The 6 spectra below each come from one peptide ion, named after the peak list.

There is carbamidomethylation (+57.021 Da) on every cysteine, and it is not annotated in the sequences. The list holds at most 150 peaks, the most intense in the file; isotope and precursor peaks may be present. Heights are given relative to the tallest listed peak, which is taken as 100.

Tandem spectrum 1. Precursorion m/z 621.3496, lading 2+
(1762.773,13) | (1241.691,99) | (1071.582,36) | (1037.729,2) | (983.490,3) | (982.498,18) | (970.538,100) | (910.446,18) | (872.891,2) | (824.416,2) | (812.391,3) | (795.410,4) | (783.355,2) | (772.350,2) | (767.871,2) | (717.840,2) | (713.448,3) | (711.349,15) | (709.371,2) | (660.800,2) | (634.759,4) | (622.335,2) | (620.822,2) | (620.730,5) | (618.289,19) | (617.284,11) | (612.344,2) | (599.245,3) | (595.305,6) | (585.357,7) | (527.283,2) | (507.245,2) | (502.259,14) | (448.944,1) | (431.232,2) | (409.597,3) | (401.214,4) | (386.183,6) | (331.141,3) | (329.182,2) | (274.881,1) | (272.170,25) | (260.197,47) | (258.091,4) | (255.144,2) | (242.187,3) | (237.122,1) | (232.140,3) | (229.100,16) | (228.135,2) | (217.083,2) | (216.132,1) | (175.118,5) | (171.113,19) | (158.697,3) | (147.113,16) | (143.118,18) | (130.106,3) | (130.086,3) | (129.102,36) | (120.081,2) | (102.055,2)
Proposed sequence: GITPCKPIDIK
How sure: 99%
Elemental formula: C55H96N14O16S
Matched intensity: 68%
Backbone bonds with an ion: 6 of 10
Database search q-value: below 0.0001
Explained peaks:
y1-H2O+ 129.102
y1-NH3+ 130.086
y1-H2O+ 13C 130.106
a2+ 143.118
y1+ 147.113
b2+ 171.113
y2-H2O+ 242.187
internal PC 258.091
y2+ 260.197
internal PCK 386.183
y9-H2O++ 527.283
y5+ 585.357
prec-H2O++ 612.344
internal PCKPID 711.349
y6+ 713.448
y8+ 970.538
b9+ 982.498
y9+ 1071.582
prec+ 1241.691

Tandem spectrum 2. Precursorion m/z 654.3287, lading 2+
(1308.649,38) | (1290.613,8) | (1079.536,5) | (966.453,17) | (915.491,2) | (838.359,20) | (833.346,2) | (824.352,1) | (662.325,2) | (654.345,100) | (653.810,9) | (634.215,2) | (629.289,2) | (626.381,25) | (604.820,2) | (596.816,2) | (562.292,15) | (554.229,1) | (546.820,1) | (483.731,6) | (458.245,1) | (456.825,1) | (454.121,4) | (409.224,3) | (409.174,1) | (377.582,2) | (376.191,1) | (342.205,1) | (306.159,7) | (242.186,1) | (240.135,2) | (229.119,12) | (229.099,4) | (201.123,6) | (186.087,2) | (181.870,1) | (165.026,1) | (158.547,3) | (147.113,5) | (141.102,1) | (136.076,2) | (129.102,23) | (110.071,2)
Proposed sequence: DLIKSEEMNTK
How sure: 99%
Elemental formula: C54H94N14O21S
Matched intensity: 28%
Backbone bonds with an ion: 5 of 10
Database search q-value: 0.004
Explained peaks:
y1-H2O+ 129.102
y1+ 147.113
a2+ 201.123
b2+ 229.119
b3+ 342.205
y8++ 483.731
y10++ 596.816
y7+ 838.359
y8+ 966.453
y9+ 1079.536

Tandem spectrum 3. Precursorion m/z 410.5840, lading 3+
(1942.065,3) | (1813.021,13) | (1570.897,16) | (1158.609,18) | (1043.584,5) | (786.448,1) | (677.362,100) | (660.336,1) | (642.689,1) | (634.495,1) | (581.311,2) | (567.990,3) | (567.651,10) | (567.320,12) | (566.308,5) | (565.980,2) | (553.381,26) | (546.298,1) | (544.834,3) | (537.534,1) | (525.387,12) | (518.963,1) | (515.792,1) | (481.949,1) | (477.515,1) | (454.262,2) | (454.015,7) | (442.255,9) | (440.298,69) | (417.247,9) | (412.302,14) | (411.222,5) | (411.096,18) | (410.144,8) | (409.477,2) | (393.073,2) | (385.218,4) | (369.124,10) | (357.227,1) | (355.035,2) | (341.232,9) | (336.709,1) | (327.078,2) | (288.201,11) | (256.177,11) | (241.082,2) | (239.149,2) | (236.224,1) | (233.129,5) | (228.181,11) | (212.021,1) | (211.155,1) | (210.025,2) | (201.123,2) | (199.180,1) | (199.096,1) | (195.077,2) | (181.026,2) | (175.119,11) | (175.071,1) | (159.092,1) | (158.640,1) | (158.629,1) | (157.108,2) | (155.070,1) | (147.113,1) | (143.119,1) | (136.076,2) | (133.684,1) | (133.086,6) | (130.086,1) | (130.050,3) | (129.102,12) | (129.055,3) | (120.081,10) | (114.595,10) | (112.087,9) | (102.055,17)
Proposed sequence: RLAVLPYELR
How sure: 99%
Elemental formula: C57H96N16O14
Matched intensity: 52%
Backbone bonds with an ion: 6 of 9
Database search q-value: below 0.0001
Explained peaks:
imm E 102.055
imm R-NH3 112.087
imm Y 136.076
y1-H2O+ 157.108
y1+ 175.119
y2+ 288.201
b3+ 341.232
a4+ 412.302
y3+ 417.247
b4+ 440.298
a5+ 525.387
b5+ 553.381
y5-NH3+ 660.336
y5+ 677.362

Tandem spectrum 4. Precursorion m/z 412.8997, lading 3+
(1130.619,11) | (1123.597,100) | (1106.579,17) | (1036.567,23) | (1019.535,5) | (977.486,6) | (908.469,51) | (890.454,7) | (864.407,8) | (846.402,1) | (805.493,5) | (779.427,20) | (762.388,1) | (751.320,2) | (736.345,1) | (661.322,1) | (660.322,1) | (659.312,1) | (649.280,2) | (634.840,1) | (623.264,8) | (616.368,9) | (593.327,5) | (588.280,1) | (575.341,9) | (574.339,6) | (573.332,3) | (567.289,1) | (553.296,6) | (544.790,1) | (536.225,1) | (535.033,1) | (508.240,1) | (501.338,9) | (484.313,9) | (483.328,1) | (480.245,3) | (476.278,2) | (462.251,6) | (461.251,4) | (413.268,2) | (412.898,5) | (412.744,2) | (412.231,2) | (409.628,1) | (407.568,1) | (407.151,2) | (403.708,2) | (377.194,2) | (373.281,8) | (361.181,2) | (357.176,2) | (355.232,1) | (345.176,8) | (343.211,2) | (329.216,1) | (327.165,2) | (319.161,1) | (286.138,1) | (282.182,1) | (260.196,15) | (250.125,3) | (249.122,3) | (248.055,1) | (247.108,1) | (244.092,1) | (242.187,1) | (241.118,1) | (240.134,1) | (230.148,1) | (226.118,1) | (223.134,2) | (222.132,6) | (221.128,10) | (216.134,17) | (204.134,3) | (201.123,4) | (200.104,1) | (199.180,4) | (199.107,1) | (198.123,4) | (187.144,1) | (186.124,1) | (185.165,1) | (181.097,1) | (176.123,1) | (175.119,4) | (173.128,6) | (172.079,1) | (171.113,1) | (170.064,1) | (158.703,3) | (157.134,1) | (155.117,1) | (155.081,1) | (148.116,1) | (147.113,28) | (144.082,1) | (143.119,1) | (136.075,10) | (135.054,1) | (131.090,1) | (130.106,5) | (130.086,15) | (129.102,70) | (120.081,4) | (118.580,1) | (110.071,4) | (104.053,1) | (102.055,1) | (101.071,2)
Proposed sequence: LSKEYDQLLK
How sure: 99%
Elemental formula: C56H93N13O18
Matched intensity: 76%
Backbone bonds with an ion: 9 of 9
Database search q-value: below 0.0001
Explained peaks:
imm Q 101.071
imm E 102.055
y1-H2O+ 129.102
y1-NH3+ 130.086
y1-H2O+ 13C 130.106
y1-NH3+ 13C 131.090
imm Y 136.075
y1+ 147.113
y1+ 13C 148.116
a2+ 173.128
y3++ 187.144
internal SK-H2O 198.123
b2+ 201.123
internal SK 216.134
y2-H2O+ 242.187
internal DQ 244.092
y2+ 260.196
internal SKE-H2O 327.165
b3+ 329.216
internal SKE 345.176
internal QLL 355.232
internal DQL 357.176
y3+ 373.281
prec+++ 412.898
b8-H2O++ 480.245
y4-H2O+ 483.328
y4-NH3+ 484.313
y4+ 501.338
internal SKEY 508.240
y9-H2O++ 553.296
y5+ 616.368
b6+ 736.345
y6+ 779.427
b7-H2O+ 846.402
b7+ 864.407
y7-H2O+ 890.454
y7+ 908.469
b8+ 977.486
y8-NH3+ 1019.535
y8+ 1036.567
y9-NH3+ 1106.579
y9+ 1123.597

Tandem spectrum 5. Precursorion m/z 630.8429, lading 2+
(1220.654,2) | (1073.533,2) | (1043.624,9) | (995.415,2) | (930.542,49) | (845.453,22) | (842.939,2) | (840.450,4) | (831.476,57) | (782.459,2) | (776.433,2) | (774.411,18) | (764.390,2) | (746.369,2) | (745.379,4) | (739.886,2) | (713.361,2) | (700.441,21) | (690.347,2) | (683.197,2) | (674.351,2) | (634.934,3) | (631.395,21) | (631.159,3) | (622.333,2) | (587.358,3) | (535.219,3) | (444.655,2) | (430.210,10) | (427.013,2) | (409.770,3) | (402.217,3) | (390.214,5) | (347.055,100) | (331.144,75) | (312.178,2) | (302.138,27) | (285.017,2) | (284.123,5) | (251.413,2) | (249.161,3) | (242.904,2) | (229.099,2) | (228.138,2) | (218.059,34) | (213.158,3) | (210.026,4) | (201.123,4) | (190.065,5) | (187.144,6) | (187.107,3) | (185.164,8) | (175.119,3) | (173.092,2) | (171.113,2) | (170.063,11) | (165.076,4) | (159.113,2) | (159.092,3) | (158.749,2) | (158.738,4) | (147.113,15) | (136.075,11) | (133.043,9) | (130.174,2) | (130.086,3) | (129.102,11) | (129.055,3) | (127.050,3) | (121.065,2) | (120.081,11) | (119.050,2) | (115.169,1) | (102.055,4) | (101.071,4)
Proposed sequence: CGLVMLNNLVK
How sure: 99%
Elemental formula: C54H97N15O15S2
Matched intensity: 48%
Backbone bonds with an ion: 6 of 10
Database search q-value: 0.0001
Explained peaks:
y1-H2O+ 129.102
y1-NH3+ 130.086
a1+ 133.043
y1+ 147.113
internal GL 171.113
internal LV-CO 185.164
a2+ 190.065
internal LV 213.158
b2+ 218.059
b3+ 331.144
a4+ 402.217
b4+ 430.210
y5+ 587.358
prec-NH3++ 622.333
y6+ 700.441
y7+ 831.476
y8+ 930.542
y9+ 1043.624

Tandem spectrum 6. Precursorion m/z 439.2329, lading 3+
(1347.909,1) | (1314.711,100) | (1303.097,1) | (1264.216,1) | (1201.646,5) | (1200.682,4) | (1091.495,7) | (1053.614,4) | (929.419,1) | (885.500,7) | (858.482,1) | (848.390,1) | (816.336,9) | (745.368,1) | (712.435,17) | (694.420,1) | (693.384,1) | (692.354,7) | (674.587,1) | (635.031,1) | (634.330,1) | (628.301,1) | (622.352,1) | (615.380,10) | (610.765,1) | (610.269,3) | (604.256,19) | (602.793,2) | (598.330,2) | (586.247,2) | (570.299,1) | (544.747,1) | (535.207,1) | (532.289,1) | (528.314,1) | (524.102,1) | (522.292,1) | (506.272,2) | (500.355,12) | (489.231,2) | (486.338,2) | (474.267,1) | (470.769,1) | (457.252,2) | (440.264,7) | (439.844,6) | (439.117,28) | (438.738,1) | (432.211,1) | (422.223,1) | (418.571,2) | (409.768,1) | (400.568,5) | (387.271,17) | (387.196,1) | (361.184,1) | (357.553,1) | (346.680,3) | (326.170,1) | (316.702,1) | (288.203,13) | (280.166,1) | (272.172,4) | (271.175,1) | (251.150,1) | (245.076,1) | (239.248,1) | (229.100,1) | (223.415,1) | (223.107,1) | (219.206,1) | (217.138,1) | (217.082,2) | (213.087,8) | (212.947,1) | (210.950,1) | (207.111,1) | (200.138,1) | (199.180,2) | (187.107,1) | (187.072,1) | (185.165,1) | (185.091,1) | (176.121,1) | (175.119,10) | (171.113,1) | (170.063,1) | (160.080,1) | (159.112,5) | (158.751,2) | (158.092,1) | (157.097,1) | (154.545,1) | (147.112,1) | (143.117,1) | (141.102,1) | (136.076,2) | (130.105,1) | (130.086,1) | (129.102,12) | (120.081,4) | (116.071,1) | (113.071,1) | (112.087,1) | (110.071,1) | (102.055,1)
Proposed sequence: KSSEGDPDLVLR
How sure: 99%
Elemental formula: C55H94N16O21
Matched intensity: 30%
Backbone bonds with an ion: 8 of 11
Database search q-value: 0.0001
Explained peaks:
imm E 102.055
imm R-NH3 112.087
y1-NH3+ 158.092
y1+ 175.119
y1+ 13C 176.121
y2-NH3+ 271.175
y2+ 288.203
internal PDL 326.170
y3+ 387.271
b4+ 432.211
b5+ 489.231
y4+ 500.355
b6-H2O+ 586.247
b6+ 604.256
y5+ 615.380
y6-H2O+ 694.420
y6+ 712.435
b8+ 816.336
b9+ 929.419

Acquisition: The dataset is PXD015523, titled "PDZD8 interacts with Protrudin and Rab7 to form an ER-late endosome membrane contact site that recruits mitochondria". Source organism: Homo sapiens. The study identifies interaction partners of the ER protein PDZD8 and of Protrudin (ZFYVE27) to characterise an ER–late endosome membrane contact site. Endogenous proteins were immunoprecipitated from crosslinked HCT116 cells with anti-PDZD8 or anti-Protrudin antibodies, or without antibody as control, in three biological replicates each, and analysed by label-free mass spectrometry. Enzymatic digestion was performed using trypsin. Measurements were performed with Q Exactive Plus as the instrument. Fragment m/z values are singly charged equivalents where a charge could be assigned, and as recorded otherwise.